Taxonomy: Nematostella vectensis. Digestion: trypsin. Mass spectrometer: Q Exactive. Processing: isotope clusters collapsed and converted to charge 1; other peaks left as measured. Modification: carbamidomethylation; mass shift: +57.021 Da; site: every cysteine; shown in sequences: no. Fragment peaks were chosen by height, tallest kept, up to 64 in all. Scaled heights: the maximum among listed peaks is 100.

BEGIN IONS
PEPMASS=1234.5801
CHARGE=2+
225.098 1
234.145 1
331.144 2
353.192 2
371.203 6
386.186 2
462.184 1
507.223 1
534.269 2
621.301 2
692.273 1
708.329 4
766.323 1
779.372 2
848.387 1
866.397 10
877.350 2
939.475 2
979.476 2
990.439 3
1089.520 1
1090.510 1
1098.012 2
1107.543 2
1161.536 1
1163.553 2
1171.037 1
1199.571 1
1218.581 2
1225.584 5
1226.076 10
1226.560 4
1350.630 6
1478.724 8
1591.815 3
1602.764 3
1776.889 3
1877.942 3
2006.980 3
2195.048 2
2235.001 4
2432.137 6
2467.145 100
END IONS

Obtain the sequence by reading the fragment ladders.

The precursor at m/z 1234.5801 with charge 2+ has a neutral mass of 2467.146 Da.

Stepping through the y ions from the C-terminus, beginning from water plus a proton (19.018):
y2 234.145: +215.127 = a mass that would fit K + S
y3 371.203: +137.058 = H
y4 534.269: +163.066 = Y
y5 621.301: +87.032 = S
y6 708.329: +87.028 = S
y7 779.372: +71.043 = A
y8 866.397: +87.025 = S
y9 979.476: +113.079 = L/I
y10 1107.543: +128.067 = Q
y12 1350.630: +243.087 = a mass that would fit D + Q, or E + N, or G + W
y13 1478.724: +128.094 = K
y14 1591.815: +113.091 = L/I
y16 1776.889: +185.074 = a mass that would fit A + N, or G + Q
y17 1877.942: +101.053 = T
y18 2006.980: +129.038 = E
y20 2195.048: +188.068 = a mass that would fit G + M, or S + T
Delta mass, final y ion to intact peptide (MH+): 273.10 = a mass that would fit C(+57.02) + L/I, or S + W

b series, read from the N-terminus, starting from a proton (1.007):
b(n) 331.144: +330.137 = a gap that this step does not resolve
b(n) 462.184: +131.040 = M
b(n) 692.273: +230.089 = a mass that would fit E + T, or M + V
b(n) 877.350: +185.077 = a mass that would fit A + N, or G + Q
b(n) 990.439: +113.089 = L/I
b(n) 1602.764: +612.325 = a gap that this step does not resolve
b(n) 2235.001: +632.237 = a gap that this step does not resolve
The whole peptide (MH+ - H2O) lies 215.14 above the last b ion, matching a mass that would fit K + S

Across the two ladders, b 331.144 to the complement of y 2195.048: 57.03 = G

What the steps support is <273.10>GMET<185.077>LK<243.087>QLSASSYH<215.127>; they leave the rest open. L stands for leucine or isoleucine, which have the same mass.

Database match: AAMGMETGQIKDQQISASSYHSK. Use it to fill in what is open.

273.10 Da is AAM, whose residues add up to 273.115.
185.077 Da is GQ, whose residues add up to 185.080.
243.087 Da is DQ, whose residues add up to 243.086.
215.127 Da is SK, whose residues add up to 215.127.
The peptide's calculated mass is 2467.147 Da.

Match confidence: high, 99%
Interpreted peaks: 234.145 -> y2 +SK; 371.203 -> y3 +H; 534.269 -> y4 +Y; 621.301 -> y5 +S; 708.329 -> y6 +S; 779.372 -> y7 +A; 866.397 -> y8 +S; 979.476 -> y9 +I; 1107.543 -> y10 +Q; 1350.630 -> y12 +DQ; 1478.724 -> y13 +K; 1591.815 -> y14 +I; 1776.889 -> y16 +GQ; 1877.942 -> y17 +T; 939.475 -> y17++; 2006.980 -> y18 +E; 2195.048 -> y20 +GM; 1098.012 -> y20++; 1163.553 -> y21++ +M; 331.144 -> b4; 462.184 -> b5 +M; 692.273 -> b7 +ET; 877.350 -> b9 +GQ; 990.439 -> b10 +I; 1602.764 -> b15; 2235.001 -> b21; 1161.536 -> b22++ +S; 353.192 -> y3-H2O; 848.387 -> y8-H2O; 1089.520 -> y10-H2O; 1090.510 -> y10-NH3; 1218.581 -> y11-NH3; 1225.584 -> prec-H2O++; 1226.076 -> prec-NH3++; 225.098 -> internal HS